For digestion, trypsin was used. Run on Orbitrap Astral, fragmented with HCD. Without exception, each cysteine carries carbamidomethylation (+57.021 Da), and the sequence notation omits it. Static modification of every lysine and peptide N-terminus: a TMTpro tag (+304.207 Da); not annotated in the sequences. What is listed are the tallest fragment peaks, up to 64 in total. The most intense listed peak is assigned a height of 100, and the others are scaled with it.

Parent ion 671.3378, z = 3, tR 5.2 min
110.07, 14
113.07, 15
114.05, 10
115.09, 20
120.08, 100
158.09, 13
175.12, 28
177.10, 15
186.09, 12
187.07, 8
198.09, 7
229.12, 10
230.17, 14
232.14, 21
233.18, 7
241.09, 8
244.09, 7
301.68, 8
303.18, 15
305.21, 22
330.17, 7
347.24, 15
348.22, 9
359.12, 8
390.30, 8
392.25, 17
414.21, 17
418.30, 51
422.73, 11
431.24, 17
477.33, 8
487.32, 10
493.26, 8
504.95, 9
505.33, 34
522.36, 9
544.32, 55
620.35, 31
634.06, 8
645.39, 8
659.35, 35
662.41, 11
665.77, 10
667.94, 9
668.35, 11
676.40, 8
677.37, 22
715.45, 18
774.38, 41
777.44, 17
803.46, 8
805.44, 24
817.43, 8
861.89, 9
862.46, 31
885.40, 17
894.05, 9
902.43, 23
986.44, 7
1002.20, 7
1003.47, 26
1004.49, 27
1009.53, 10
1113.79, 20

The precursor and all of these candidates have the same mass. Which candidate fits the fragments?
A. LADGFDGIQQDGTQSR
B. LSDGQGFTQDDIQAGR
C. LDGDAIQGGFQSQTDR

Answer: B
Matched ions (b and y): 2 for A, 16 for B and 2 for C.

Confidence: 99%
Interpreted peaks: 175.12 (y1), 232.14 (y2), 303.18 (y3), 431.24 (y4), 544.32 (y5), 659.35 (y6), 774.38 (y7), 902.43 (y8), 1003.47 (y9), 418.30 (b1), 505.33 (b2), 620.35 (b3), 677.37 (b4), 805.44 (b5), 862.46 (b6), 1009.53 (b7), 158.09 (y1-NH3), 414.21 (y4-NH3), 885.40 (y8-NH3), 986.44 (y9-NH3), 487.32 (b2-H2O), 390.30 (a1), 477.33 (a2), 777.44 (a5), 186.09 (internal GQ), 229.12 (internal DI), 244.09 (internal QD), 359.12 (internal QDD), 120.08 (imm(F)), 305.21 (tag ion)